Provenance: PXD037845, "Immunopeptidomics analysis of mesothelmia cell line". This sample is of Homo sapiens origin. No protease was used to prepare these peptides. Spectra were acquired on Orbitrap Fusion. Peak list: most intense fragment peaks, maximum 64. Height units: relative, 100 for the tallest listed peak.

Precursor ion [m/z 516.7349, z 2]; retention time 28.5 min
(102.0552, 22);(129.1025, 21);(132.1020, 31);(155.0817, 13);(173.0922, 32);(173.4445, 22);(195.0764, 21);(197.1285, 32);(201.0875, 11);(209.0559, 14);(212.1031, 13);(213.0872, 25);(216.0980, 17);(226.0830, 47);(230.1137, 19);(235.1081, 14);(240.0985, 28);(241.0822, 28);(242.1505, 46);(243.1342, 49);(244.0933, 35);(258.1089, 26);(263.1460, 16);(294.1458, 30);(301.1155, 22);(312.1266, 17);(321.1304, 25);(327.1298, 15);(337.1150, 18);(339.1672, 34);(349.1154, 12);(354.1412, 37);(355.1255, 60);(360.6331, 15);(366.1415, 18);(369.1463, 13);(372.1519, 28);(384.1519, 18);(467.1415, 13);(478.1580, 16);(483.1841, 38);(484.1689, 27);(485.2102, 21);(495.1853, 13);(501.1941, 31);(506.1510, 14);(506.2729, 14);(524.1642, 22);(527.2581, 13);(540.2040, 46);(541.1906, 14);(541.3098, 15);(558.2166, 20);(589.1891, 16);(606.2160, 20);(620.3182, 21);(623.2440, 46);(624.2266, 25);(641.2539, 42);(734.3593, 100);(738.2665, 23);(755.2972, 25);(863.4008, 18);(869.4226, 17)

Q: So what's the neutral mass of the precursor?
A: It comes to 1031.455 Da, via (m/z − 1.00728) × 2.

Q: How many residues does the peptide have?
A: 9 amino acid residues.

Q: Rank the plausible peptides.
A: QENEGTNQL, 99%

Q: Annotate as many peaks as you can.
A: y1 = 132.10 | b2 = 258.11 | b3 = 372.15 | b4 = 501.19 | b5 = 558.22 | y2-H2O = 242.15 | y2-NH3 = 243.13 | b2-H2O = 240.10 | b2-NH3 = 241.08 | b3-H2O = 354.14 | b3-NH3 = 355.13 | b4-H2O = 483.18 | b4-NH3 = 484.17 | b5-H2O = 540.20 | b5-NH3 = 541.19 | b6-H2O = 641.25 | b7-H2O = 755.30 | a2 = 230.11 | int(NEG) = 301.12 | imm(E) = 102.06

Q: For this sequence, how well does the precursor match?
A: Theoretical m/z = 516.7333, thus error = +3.2 ppm.

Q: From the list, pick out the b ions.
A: b2, b3, b4 and b5.